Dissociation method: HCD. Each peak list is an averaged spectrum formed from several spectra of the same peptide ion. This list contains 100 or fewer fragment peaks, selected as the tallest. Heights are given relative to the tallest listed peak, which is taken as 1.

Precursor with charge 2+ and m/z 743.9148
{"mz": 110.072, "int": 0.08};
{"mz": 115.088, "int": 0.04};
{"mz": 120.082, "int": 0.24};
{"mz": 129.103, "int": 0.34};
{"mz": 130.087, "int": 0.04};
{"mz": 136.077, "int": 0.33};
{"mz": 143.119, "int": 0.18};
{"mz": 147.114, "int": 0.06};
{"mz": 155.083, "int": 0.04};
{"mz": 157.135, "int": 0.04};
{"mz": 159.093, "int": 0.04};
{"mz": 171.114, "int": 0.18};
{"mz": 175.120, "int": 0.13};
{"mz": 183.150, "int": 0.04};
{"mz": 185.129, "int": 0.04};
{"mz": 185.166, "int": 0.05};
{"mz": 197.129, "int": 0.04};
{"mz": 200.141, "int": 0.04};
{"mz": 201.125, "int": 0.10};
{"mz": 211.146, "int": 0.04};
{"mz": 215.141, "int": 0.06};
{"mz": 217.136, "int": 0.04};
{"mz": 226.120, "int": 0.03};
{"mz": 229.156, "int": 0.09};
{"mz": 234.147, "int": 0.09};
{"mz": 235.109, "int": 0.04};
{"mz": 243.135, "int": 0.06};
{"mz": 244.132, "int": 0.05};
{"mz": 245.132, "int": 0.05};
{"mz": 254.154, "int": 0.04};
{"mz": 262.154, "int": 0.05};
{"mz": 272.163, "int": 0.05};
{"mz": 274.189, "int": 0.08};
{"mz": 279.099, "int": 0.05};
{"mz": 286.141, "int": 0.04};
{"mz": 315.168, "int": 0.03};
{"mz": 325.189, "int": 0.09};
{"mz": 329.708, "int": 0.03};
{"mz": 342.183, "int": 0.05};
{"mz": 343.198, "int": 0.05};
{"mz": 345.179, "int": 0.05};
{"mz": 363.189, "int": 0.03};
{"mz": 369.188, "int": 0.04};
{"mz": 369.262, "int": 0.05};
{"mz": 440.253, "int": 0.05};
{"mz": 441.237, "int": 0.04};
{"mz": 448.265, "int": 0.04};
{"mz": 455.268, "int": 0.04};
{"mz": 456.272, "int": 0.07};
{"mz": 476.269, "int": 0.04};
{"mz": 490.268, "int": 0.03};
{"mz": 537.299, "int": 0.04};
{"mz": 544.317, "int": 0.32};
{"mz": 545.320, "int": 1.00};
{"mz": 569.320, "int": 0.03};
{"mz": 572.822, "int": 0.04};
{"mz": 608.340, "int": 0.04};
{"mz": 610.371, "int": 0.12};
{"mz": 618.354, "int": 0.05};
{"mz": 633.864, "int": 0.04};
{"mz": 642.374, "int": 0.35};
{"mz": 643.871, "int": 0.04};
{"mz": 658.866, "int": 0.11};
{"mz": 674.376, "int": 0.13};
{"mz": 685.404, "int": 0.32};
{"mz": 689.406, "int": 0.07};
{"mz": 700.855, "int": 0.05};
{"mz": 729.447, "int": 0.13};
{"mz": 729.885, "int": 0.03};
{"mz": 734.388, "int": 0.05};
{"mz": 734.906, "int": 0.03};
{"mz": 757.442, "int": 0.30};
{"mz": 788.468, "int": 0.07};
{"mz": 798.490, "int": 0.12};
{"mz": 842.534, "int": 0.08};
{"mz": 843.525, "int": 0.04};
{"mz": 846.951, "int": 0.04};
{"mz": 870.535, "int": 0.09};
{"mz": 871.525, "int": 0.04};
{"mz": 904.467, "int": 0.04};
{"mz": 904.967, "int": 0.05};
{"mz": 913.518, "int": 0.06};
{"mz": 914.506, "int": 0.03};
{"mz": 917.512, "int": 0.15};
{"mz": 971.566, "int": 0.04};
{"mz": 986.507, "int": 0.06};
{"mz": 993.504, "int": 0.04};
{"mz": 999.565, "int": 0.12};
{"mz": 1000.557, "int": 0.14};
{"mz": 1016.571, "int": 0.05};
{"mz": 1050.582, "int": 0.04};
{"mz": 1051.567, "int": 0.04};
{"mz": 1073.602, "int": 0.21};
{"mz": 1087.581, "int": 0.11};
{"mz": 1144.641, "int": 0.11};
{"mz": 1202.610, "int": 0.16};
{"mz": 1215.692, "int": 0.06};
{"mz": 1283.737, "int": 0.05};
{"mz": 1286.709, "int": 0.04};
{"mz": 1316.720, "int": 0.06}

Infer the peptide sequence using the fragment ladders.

Precursor record: m/z 743.9148 | charge 2+ | neutral mass 1485.815 Da.

The y-ion series, read from the C-terminus, with a start of 19.018 (water plus a proton):
y1 175.120: +156.102 = R
y2 274.189: +99.069 = V
y4 490.268: +216.079 = a gap (could be C + L/I, or D + T, or E + S, in either order)
y5 618.354: +128.086 = K
y6 689.406: +71.052 = A
y7 788.468: +99.062 = V
y8 917.512: +129.044 = E
y9 1016.571: +99.059 = V
y10 1073.602: +57.031 = G
y11 1144.641: +71.039 = A
y12 1215.692: +71.051 = A
Last y ion to whole peptide (MH+): 271.13 = a gap (could be D + R, in either order)

b ladder (N-terminus first), start = proton (1.007):
b2 171.114: +170.107 = a gap (could be A + V, or G + L/I, in either order)
b3 272.163: +101.049 = T
b4 343.198: +71.035 = A

Sequence with mass gaps: [gap 170.107]TAAGVEVAK[gap 216.079]VR.

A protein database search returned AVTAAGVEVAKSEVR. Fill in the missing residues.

Gap 170.107 -> AV (170.106)
Gap 216.079 -> SE (216.075)
Whole peptide: calculated 1485.815 Da, measured 1485.815.

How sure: confident
Peaks accounted for: 1073.602 y10, 171.114 b2, 143.119 a2, 917.512 y8, 1000.557 y9-NH3 M+1, 175.120 y1, 999.565 y9-NH3, 1144.641 y11, 658.866 y13++, 325.189 b4-H2O, 274.189 y2, 788.468 y7, 689.406 y6, 1316.720 y13, 1215.692 y12, 343.198 b4, 244.132 int TAA, 272.163 b3, 345.179 int KSE, 1016.571 y9, 618.354 y5, 254.154 b3-H2O, 537.299 y10++, 572.822 y11++, 608.340 y12++, 286.141 int GVE, 734.906 parent-H2O++, 226.120 int TAA-H2O, 490.268 y4